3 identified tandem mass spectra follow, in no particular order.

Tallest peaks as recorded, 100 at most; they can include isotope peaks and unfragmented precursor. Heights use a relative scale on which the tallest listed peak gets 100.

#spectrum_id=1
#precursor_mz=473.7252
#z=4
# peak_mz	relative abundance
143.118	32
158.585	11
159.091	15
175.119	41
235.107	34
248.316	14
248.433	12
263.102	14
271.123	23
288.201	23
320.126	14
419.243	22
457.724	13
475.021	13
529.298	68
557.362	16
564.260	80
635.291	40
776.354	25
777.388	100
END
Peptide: MRFEALDDHGTAEMLR (confidence 90%)
Annotation: y1 175.119, y2 288.201, y3 419.243, y7 777.388, y8(2+) 457.724, b4 564.260, b5 635.291, b2-17 271.123

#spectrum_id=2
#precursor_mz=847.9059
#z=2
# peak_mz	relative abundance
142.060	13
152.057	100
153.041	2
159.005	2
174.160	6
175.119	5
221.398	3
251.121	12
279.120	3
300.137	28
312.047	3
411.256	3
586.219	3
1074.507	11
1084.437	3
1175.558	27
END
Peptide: MFAGITAIDINEEDR (confidence 90%)
Annotation: y1 175.119, y9 1074.507, y10 1175.558, b2 279.120, a2 251.121

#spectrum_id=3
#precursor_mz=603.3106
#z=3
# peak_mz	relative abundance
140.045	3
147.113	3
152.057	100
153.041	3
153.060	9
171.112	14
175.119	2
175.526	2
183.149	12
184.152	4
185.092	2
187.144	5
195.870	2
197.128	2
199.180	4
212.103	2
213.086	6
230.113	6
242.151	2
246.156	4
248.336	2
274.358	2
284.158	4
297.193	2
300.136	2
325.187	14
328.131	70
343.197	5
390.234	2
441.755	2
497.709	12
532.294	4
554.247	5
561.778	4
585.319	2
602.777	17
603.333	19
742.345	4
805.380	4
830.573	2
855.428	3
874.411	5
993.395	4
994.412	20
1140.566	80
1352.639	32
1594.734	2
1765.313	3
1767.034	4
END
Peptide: LGATLPDPSTLHTEEAR (confidence 99%)
Annotation: y1 175.119, y2 246.156, y6 742.345, y7 855.428, y10 1140.566, y12 1352.639, b2 171.112, b3 242.151, b4 343.197, y10-18(2+) 561.778, b4-18 325.187, internal GAT-18 212.103, internal GAT 230.113

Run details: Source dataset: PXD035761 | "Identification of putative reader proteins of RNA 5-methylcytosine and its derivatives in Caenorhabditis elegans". The sample is from Caenorhabditis elegans. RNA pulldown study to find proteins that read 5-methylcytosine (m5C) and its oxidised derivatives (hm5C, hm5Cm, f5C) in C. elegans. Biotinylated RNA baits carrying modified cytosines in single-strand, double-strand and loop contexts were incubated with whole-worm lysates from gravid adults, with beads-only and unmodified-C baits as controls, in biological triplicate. Cleaved with trypsin. Mass spectrometer used: Q Exactive. Multiply charged fragments may be listed at their singly charged m/z, since the data were charge-deconvoluted.